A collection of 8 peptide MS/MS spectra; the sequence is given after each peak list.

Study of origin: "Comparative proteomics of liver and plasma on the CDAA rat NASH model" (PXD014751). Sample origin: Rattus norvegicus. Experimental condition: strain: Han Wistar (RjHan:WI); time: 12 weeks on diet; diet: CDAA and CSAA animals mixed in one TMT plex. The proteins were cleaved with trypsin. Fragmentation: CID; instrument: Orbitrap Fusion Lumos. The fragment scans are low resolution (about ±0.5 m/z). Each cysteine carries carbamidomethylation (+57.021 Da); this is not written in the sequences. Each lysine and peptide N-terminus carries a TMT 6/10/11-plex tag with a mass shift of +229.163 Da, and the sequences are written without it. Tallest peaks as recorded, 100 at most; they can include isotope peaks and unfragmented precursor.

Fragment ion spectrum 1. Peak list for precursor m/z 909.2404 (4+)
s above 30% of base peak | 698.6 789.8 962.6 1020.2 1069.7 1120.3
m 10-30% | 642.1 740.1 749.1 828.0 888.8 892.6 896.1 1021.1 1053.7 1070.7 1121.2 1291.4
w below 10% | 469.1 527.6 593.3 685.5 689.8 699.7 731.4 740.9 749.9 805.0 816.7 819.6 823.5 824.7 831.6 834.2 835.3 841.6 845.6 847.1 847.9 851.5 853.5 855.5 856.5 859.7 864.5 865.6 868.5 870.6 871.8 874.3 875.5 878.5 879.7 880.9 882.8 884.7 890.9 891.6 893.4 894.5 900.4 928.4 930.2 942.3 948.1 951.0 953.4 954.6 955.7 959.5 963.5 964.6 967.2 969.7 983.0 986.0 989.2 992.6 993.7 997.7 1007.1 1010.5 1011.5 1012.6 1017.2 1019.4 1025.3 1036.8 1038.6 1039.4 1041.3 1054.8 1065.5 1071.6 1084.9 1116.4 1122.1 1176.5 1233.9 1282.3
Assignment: VIQLGTLVDNLTVDPATGDILAGCHPNPM(+15.99)K
Confidence in the match: high, 99%
Theoretical neutral mass: 3632.9312 Da; Bond coverage: 9 of 29; Taxon: Rattus norvegicus
Marked peaks: 1020.2 y17(2+), 1120.3 y19(2+), 698.6 b11(2+), 962.6 y16(2+), 1069.7 y18(2+), 749.1 b12(2+), 642.1 b10(2+) or y16(3+), 828.0 y13(2+), 1291.4 y22(2+), 1053.7 b8, 894.5 y23(3+), 841.6 b6, 1054.8 b8 M+1, 831.6 y5

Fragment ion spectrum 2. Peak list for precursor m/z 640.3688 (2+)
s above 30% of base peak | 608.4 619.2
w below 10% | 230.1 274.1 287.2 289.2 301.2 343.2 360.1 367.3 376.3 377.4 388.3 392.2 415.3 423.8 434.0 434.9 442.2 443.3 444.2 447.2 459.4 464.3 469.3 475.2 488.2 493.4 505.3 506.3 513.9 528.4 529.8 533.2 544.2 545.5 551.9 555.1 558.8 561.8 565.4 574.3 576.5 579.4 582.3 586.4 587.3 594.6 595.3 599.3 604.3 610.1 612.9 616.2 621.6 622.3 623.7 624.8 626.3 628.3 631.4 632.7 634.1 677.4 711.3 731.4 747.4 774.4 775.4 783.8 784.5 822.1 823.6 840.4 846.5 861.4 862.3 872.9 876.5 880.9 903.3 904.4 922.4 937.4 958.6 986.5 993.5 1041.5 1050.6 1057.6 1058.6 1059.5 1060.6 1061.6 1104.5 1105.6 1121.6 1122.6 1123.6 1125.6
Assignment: GM(+15.99)VIEEK
Confidence in the match: fairly high, 85%
Theoretical neutral mass: 1278.7259 Da; Bond coverage: 0 of 6; Taxon: Rattus norvegicus
Marked peaks: 631.4 precursor-H2O(2+)

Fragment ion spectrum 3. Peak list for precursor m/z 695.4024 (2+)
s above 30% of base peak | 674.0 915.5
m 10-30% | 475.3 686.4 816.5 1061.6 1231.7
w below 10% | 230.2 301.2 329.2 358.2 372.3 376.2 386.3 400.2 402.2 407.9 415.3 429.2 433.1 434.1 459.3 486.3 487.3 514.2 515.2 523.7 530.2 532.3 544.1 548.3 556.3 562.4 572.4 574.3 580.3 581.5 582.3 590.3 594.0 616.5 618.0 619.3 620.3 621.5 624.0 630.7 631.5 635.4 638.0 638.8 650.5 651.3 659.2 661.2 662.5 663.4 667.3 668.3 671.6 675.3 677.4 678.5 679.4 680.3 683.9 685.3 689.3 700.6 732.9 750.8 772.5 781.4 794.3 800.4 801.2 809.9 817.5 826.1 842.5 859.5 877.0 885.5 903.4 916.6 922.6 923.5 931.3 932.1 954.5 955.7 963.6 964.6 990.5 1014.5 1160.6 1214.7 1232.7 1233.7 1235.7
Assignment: VASSPEDVK
Confidence in the match: high, 99%
Theoretical neutral mass: 1388.7917 Da; Bond coverage: 7 of 8; Taxon: Rattus norvegicus
Marked peaks: 915.5 b7, 475.3 y2, 686.4 precursor-H2O(2+), 816.5 y5, 1061.6 y8, 329.2 b1, 574.3 b4, 400.2 b2, 990.5 y7, 903.4 y6, 301.2 a1, 376.2 y1, 1014.5 b8, 590.3 y3, 487.3 b3, 800.4 b6, 556.3 b4-H2O, 572.4 y3-H2O, 916.6 b7 M+1, 817.5 y5 M+1

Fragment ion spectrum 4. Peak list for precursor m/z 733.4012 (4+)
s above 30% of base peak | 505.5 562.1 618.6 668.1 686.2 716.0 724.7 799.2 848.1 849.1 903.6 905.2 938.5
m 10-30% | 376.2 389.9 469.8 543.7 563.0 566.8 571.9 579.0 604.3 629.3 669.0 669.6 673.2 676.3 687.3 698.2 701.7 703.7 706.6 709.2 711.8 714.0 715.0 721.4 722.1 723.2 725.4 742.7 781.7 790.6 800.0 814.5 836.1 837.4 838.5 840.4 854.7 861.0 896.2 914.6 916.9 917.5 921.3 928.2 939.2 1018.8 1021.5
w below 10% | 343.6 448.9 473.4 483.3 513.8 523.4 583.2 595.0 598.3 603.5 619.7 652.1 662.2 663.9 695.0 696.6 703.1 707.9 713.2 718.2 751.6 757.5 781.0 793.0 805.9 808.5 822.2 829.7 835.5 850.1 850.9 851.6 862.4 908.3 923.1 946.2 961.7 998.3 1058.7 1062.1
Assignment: DHGGSIVNIIVLLNNGFPTAAHSGAAR
Confidence in the match: fairly high, 95%
Theoretical neutral mass: 2929.5725 Da; Bond coverage: 9 of 26; Taxon: Rattus norvegicus
Marked peaks: 724.7 b12(2+), 668.1 b11(2+), 562.1 b9(2+), 799.2 y16(2+), 618.6 b10(2+), 686.2 y14(2+), 905.2 y18(2+), 938.5 y10, 505.5 b8(2+), 742.7 y15(2+), 1018.8 y20(2+), 961.7 y19(2+), 781.0 b13(2+), 598.3 y6

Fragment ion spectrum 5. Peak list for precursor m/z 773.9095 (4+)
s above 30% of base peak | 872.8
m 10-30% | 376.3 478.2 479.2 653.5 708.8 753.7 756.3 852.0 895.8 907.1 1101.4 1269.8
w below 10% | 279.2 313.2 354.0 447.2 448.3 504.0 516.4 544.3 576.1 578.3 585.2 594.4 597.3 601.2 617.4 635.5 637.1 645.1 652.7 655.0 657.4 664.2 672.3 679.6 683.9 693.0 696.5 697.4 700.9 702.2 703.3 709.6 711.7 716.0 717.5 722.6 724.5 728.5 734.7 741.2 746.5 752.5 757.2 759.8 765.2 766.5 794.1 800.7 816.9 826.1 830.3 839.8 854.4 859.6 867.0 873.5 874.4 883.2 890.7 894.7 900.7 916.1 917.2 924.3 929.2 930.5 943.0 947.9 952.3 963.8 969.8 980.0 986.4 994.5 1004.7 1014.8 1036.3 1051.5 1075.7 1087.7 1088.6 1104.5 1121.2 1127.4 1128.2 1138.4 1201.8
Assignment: ATLSSEVGIIICDISNPASLDEMAK
Confidence in the match: fairly high, 90%
Theoretical neutral mass: 3091.6187 Da; Bond coverage: 3 of 24; Taxon: Rattus norvegicus
Marked peaks: 376.3 y1, 578.3 y3, 1087.7 b9

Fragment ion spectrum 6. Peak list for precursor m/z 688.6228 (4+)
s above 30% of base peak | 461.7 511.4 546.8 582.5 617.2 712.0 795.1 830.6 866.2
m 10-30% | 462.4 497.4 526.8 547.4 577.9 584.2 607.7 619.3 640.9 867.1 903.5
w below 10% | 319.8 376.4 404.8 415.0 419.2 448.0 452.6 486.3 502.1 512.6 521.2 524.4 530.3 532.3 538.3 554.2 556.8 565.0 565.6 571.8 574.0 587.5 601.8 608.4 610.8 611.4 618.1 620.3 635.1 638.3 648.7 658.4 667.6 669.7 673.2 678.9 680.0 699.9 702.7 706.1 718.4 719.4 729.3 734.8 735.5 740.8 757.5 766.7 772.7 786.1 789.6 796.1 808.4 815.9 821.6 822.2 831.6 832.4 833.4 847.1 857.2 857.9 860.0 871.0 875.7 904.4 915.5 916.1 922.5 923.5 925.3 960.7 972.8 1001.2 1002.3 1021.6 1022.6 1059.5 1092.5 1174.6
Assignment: HVGDLGNVAAGKDGVANVSIEDR
Confidence in the match: high, 99%
Theoretical neutral mass: 2750.4717 Da; Bond coverage: 16 of 22
Marked peaks: 866.2 y15(2+), 511.4 b8(2+) or y12(3+), 712.0 b18(3+), 830.6 y14(2+), 795.1 y13(2+), 582.5 b10(2+), 617.2 b15(3+), 546.8 b9(2+), 461.7 b7(2+), 619.3 y5, 903.5 y8, 584.2 b14(3+), 577.9 y15(3+), 640.9 b16(3+), 526.8 b12(3+), 925.3 b15(2+), 857.2 y15-H2O(2+), 832.4 y7, 904.4 y8 M+1, 610.8 b11(2+) or y16(3+), 1021.6 b8, 532.3 y4, 718.4 y6, 1001.2 y18(2+), 1174.6 y11, 922.5 b7, 419.2 y3, 833.4 y7 M+1, 638.3 b4, 1059.5 y10, 808.4 b6, 1092.5 b9, 1022.6 b8 M+1, 923.5 b7 M+1, 719.4 y6 M+1

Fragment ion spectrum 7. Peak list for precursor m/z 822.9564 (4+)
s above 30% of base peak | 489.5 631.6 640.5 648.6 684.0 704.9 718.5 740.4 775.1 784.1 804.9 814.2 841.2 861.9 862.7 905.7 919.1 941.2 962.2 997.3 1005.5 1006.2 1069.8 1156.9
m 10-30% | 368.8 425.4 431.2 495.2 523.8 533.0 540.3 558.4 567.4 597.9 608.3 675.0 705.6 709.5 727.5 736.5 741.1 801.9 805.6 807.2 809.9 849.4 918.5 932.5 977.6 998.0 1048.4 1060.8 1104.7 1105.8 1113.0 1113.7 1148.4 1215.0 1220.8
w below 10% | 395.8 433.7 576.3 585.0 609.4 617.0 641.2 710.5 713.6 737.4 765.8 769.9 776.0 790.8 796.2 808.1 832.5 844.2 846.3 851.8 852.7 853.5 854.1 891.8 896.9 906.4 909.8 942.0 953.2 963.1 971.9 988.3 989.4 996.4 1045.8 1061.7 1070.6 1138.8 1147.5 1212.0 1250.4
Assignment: QHLQIQSSQSSLNEAITDFAAGKK
Confidence in the match: high, 99%
Theoretical neutral mass: 3287.8082 Da; Bond coverage: 20 of 23; Taxon: Rattus norvegicus
Marked peaks: 814.2 y19(3+), 962.2 y14(2+), 861.9 y12(2+), 1005.5 y15(2+), 1156.9 y18(2+), 648.6 y8(2+), 489.5 b6(2+), 905.7 b14(2+), 640.5 b9(2+), 684.0 b10(2+), 704.9 y9(2+), 1069.8 y16(2+), 941.2 b15(2+), 804.9 y11(2+), 784.1 b12(2+), 841.2 b13(2+), 918.5 y13(2+), 368.8 b4(2+), 736.5 b4, 597.9 y7(2+), 533.0 b7(2+), 1220.8 y19(2+), 1113.0 y17(2+), 849.4 b5, 540.3 y6(2+), 727.5 b11(2+), 495.2 b2, 932.5 y5, 1105.8 b18(2+), 977.6 b6, 608.3 b3, 425.4 b5(2+), 998.0 b16(2+), 1048.4 b17(2+), 1215.0 b20(2+), 737.4 b4 M+1, 395.8 y3(2+), 1250.4 b21(2+), 609.4 b3 M+1, 576.3 b8(2+)

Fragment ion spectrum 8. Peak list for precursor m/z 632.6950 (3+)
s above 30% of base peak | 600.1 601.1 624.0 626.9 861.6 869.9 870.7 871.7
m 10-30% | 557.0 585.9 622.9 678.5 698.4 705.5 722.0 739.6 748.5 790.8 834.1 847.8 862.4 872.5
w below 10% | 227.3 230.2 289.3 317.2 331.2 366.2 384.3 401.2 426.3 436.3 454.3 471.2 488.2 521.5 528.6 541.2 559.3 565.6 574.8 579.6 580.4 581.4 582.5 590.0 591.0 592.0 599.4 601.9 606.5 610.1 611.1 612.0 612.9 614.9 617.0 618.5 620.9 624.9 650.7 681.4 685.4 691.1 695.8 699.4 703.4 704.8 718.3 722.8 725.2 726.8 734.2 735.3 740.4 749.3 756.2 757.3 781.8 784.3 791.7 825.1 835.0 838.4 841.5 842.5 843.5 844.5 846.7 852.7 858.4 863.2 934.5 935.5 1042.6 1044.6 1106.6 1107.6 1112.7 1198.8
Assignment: SHSSGVGKPLSPER
Confidence in the match: high, 99%
Theoretical neutral mass: 1895.0631 Da; Bond coverage: 10 of 13; Taxon: Rattus norvegicus
Marked peaks: 861.6 b13(2+), 600.1 b8(2+), 626.9 precursor-H2O(3+), 698.4 y6, 748.5 b11(2+), 790.8 y13(2+), 722.0 y12(2+), 678.5 y11(2+), 739.6 b11-H2O(2+), 557.0 y8(2+), 784.3 b6, 317.2 b1, 699.4 y6 M+1, 454.3 b2, 606.5 y9(2+), 401.2 y3, 488.2 y4, 841.5 b7, 685.4 b5, 541.2 b3, 426.3 a2, 1112.7 y8, 289.3 a1, 842.5 b7 M+1, 1198.8 b8